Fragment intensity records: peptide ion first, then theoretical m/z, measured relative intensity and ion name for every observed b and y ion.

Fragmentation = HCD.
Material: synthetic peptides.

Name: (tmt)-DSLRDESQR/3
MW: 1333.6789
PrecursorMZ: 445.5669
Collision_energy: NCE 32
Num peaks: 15
175.119 44 y1
303.178 5 y2
345.197 42 b1
351.211 19 b4^2
390.210 36 y3
395.694 5 y6^2
408.724 41 b5^2
432.229 42 b2
473.246 31 b6^2
495.752 100 y8^2
516.762 32 b7^2
519.252 31 y4
545.313 24 b3
580.791 45 b8^2
634.279 42 y5

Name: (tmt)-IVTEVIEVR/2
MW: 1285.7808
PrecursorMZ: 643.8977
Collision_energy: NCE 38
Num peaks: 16
175.119 46 y1
274.187 100 y2
343.254 41 b1
403.230 4 y3
442.323 19 b2
516.314 3 y4
543.370 8 b3
615.382 14 y5
672.413 38 b4
744.425 3 y6
771.481 39 b5
845.473 12 y7
884.565 16 b6
944.541 24 y8
1013.608 22 b7
1112.676 3 b8

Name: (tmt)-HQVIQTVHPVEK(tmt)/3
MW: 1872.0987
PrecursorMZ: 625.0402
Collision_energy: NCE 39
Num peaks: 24
248.147 5 b2^2
297.682 11 b3^2
351.223 13 y4^2
354.224 9 b4^2
367.229 11 b1
376.276 21 y1
418.253 16 b5^2
419.753 7 y5^2
468.777 8 b6^2
469.287 3 y6^2
495.288 17 b2
505.318 29 y2
586.841 7 b8^2
594.356 32 b3
604.387 22 y3
701.440 100 y4
707.440 23 b4
835.499 14 b5
838.498 7 y5
936.546 12 b6
937.567 7 y6
1035.615 12 b7
1038.615 2 y7
1172.674 3 b8

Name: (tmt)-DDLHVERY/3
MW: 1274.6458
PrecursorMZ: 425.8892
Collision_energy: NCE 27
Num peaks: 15
182.081 4 y1
338.182 4 y2
345.197 5 b1
352.180 40 y5^2
355.687 17 b4^2
405.221 2 b5^2
408.722 36 y6^2
460.224 100 b2
466.235 2 y7^2
467.225 24 y3
469.743 2 b6^2
566.293 80 y4
573.308 58 b3
703.352 11 y5
710.367 4 b4

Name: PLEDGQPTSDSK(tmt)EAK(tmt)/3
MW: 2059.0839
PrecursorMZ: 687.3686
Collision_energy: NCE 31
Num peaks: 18
211.144 11 b2
340.187 9 b3
376.276 3 y1
447.313 2 y2
455.214 9 b4
467.310 1 y4^2
510.826 11 y5^2
512.235 2 b5
568.340 3 y6^2
611.856 5 y7^2
640.294 10 b6
662.380 5 y8^2
710.906 100 y9^2
774.935 3 y10^2
803.446 21 y11^2
860.960 18 y12^2
925.481 26 y13^2
982.023 6 y14^2

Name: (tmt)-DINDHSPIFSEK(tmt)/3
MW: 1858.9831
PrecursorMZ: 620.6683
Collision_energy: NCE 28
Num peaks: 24
345.197 4 b1
370.213 2 y4^2
376.276 17 y1
412.709 50 b5^2
456.225 100 b6^2
458.281 2 b2
475.281 41 y6^2
504.751 12 b7^2
505.318 15 y2
518.797 9 y7^2
561.293 30 b8^2
572.324 5 b3
587.327 2 y8^2
592.350 51 y3
634.827 9 b9^2
678.343 2 b10^2
687.351 41 b4
739.419 71 y4
742.865 2 b11^2
824.410 19 b5
852.503 11 y5
911.442 31 b6
949.556 57 y6
1036.588 6 y7